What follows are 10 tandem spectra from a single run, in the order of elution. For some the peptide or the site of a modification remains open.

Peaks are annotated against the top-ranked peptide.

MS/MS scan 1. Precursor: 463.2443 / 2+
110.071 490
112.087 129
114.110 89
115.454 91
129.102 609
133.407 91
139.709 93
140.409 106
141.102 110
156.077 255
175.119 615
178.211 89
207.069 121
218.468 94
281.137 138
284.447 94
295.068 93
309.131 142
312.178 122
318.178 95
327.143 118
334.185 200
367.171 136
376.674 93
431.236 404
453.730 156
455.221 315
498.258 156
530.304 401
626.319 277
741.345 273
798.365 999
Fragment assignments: no assignments
Suggested sequence: no confident match

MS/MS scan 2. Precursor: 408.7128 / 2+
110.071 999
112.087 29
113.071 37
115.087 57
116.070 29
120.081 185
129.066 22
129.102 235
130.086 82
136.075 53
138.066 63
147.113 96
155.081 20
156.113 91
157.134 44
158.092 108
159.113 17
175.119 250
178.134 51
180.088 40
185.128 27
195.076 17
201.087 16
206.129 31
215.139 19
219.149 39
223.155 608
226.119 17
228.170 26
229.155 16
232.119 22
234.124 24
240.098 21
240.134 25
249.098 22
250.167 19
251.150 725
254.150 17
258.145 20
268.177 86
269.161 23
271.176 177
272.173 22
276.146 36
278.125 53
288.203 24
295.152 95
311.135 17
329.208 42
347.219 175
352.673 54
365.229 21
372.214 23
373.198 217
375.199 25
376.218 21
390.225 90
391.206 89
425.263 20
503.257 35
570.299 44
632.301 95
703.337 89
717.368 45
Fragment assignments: 175.119 -> y1+, 375.199 -> y3+, 503.257 -> y4+, 632.301 -> y5+, 703.337 -> y6+, 185.128 -> b2+, 158.092 -> y1-NH3+, 157.134 -> a2+, 112.087 -> immonium R-NH3
Suggested sequence: LAEQAER, medium

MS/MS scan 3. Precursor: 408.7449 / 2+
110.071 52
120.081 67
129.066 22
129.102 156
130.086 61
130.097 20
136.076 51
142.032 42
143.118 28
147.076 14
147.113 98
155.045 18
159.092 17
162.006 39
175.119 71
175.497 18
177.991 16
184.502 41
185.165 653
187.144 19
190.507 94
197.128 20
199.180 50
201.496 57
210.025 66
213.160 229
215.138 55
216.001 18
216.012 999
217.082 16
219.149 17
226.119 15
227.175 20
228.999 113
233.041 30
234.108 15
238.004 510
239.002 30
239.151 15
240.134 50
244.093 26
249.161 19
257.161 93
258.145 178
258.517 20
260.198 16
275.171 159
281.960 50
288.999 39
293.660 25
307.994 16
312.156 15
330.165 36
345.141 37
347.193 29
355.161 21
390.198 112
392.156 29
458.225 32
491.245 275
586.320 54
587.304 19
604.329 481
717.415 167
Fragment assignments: 147.113 -> y1+, 275.171 -> y2+, 390.198 -> y3+, 491.245 -> y4+, 604.329 -> y5+, 717.415 -> y6+, 213.160 -> b2+, 129.102 -> y1-H2O+, 130.086 -> y1-NH3+, 257.161 -> y2-H2O+, 258.145 -> y2-NH3+, 586.320 -> y5-H2O+, 587.304 -> y5-NH3+, 293.660 -> y5-H2O++, 185.165 -> a2+, 187.144 -> internal IT-CO, 197.128 -> internal IT-H2O, 199.180 -> internal LI-CO, 215.138 -> internal IT, 217.082 -> internal TD, 227.175 -> internal LI, 244.093 -> internal DQ, 312.156 -> internal ITD-H2O, 330.165 -> internal ITD, 345.141 -> internal TDQ, 458.225 -> internal ITDQ
Suggested sequence: VLITDQK, high

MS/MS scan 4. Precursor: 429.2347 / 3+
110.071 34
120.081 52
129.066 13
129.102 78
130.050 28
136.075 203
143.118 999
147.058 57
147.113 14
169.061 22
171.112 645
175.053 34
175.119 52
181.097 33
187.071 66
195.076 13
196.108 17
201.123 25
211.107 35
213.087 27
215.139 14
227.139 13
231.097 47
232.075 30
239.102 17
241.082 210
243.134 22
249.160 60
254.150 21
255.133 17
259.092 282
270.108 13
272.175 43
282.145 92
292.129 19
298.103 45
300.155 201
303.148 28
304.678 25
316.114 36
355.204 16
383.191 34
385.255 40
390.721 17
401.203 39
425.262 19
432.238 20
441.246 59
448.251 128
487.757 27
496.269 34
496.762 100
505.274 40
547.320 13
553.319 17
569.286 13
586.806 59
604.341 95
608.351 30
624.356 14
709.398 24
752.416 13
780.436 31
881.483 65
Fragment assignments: 175.119 -> y1+, 505.274 -> y8++, 586.806 -> y9++, 780.436 -> b6+, 390.721 -> b6++, 881.483 -> b7+, 441.246 -> b7++, 496.269 -> y8-H2O++, 496.762 -> y8-NH3++, 432.238 -> b7-H2O++, 249.160 -> a2+, 120.081 -> immonium F, 136.075 -> immonium Y
Suggested sequence: IYTVRFTTER, low

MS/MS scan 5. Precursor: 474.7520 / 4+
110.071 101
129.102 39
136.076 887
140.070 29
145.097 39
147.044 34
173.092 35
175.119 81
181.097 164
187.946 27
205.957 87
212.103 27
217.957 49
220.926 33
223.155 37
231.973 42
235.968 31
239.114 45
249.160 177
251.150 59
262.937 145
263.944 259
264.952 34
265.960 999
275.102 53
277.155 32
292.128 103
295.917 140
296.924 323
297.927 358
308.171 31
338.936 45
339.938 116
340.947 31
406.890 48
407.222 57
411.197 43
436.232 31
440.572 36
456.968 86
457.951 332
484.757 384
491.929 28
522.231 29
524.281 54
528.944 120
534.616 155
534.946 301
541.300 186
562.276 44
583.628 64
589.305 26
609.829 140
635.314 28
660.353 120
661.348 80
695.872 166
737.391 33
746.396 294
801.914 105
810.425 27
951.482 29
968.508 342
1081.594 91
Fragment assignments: no assignments
Suggested sequence: unassigned

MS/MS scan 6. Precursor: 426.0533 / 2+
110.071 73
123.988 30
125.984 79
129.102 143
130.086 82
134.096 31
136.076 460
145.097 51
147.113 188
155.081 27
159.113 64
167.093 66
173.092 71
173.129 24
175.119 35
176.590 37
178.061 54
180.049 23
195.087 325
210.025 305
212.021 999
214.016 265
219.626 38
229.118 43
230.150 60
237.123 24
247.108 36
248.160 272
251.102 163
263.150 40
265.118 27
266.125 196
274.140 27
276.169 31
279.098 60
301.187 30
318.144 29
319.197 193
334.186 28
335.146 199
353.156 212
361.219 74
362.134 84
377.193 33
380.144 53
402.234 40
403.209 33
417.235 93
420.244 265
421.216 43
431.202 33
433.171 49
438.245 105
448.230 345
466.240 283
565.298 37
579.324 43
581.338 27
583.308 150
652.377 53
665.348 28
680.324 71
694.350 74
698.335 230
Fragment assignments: no assignments
Suggested sequence: none found
Some peaks fit a peptide that may have been co-isolated: GHASLLDYTATK (3+), giving 147.113 -> y1+, 195.087 -> b2+, 248.160 -> y2+, 266.125 -> b3+, 319.197 -> y3+, 353.156 -> b4+, 420.244 -> y4+, 466.240 -> b5+, 579.324 -> b6+, 583.308 -> y5+, 694.350 -> b7+, 698.335 -> y6+

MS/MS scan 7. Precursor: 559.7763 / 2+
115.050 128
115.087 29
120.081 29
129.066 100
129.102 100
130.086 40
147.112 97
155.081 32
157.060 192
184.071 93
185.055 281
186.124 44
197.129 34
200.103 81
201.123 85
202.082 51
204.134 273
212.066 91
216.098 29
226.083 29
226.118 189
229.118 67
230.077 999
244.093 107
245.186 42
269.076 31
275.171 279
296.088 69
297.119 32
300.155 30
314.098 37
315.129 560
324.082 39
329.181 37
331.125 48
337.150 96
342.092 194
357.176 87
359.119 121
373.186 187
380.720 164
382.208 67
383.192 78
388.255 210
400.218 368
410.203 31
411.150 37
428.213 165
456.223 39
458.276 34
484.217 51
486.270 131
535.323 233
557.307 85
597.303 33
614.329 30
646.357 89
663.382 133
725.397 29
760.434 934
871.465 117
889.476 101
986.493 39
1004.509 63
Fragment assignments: 147.112 -> y1+, 388.255 -> y3+, 663.382 -> y5+, 760.434 -> y6+, 380.720 -> y6++, 1004.509 -> y8+, 244.093 -> b2+, 359.119 -> b3+, 129.102 -> y1-H2O+, 130.086 -> y1-NH3+, 646.357 -> y5-NH3+, 986.493 -> y8-H2O+, 226.083 -> b2-H2O+, 342.092 -> b3-NH3+, 216.098 -> a2+, 331.125 -> a3+, 373.186 -> internal PFQ, 614.329 -> internal PFQQI, 120.081 -> immonium F
Suggested sequence: NEDPFQQIK, fairly high

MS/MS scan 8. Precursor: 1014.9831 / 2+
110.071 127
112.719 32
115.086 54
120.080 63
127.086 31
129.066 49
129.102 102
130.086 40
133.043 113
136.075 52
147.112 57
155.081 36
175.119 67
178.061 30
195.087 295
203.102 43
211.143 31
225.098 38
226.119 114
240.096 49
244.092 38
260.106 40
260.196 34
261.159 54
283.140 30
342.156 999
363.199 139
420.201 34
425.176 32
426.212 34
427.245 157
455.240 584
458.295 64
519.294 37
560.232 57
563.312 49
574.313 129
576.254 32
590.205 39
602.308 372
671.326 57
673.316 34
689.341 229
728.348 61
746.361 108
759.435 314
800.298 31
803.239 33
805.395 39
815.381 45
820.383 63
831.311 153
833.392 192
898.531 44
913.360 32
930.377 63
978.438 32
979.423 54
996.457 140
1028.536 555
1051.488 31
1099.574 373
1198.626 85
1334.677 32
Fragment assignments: 175.119 -> y1+, 363.199 -> y3+, 563.312 -> y5+, 759.435 -> y7+, 1028.536 -> y10+, 1099.574 -> y11+, 831.311 -> b8+, 930.377 -> b9+, 913.360 -> b9-NH3+, 226.119 -> internal APG
Suggested sequence: (ac)-ASSGDENQVAPGDPVTVSTR, fairly high

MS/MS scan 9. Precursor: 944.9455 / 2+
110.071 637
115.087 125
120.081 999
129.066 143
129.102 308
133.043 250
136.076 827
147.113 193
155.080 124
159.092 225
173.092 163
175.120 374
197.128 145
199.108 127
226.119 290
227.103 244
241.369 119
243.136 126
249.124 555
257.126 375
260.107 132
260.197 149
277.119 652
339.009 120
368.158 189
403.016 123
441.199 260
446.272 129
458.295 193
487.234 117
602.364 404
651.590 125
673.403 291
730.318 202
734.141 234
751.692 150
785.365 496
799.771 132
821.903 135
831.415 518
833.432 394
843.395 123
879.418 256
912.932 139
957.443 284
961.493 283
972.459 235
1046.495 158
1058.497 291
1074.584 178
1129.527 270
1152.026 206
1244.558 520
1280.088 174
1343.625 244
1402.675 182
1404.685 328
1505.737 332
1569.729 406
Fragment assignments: 175.120 -> y1+, 730.318 -> y6+, 843.395 -> y7+, 957.443 -> y8+, 1058.497 -> y9+, 1129.527 -> y10+, 1244.558 -> y11+, 1343.625 -> y12+, 1569.729 -> y14+, 785.365 -> y14++, 1046.495 -> b10+, 129.102 -> a2+, 441.199 -> internal PEVD, 136.076 -> immonium Y
Suggested sequence: GVYPEVDATNLYYGGDR, fairly high
Looks chimeric with: FEAGQMEVWDHTSNELQC(cam)AGVTVAR (3+), giving 277.119 -> b2+, 446.272 -> y4+, 602.364 -> y6+, 673.403 -> y7+, 833.432 -> y8+, 961.493 -> y9+, 1404.685 -> y13+, 1505.737 -> y14+

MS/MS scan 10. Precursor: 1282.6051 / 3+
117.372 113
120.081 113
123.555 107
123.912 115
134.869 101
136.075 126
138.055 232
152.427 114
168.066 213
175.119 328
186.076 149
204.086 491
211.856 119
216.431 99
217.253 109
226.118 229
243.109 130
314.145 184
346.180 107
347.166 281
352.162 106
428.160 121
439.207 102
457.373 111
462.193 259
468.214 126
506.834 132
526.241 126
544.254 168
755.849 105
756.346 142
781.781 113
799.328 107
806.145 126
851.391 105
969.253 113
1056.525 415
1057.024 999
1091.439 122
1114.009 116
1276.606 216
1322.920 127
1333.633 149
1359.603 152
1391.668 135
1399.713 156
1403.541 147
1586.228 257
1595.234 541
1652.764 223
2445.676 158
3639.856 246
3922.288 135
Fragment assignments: no assignments
Suggested sequence: no confident match

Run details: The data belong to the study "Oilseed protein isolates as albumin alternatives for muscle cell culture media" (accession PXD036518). Conditions of this sample: organism: Brassica napus; material: rapeseed protein isolate; extract: alkaline extraction, acid precipitation, soluble at pH 7.2, ultrafiltration 3 kDa. Digestion protease: trypsin. Fragment spectra were generated by HCD and measured on Orbitrap Exploris 480.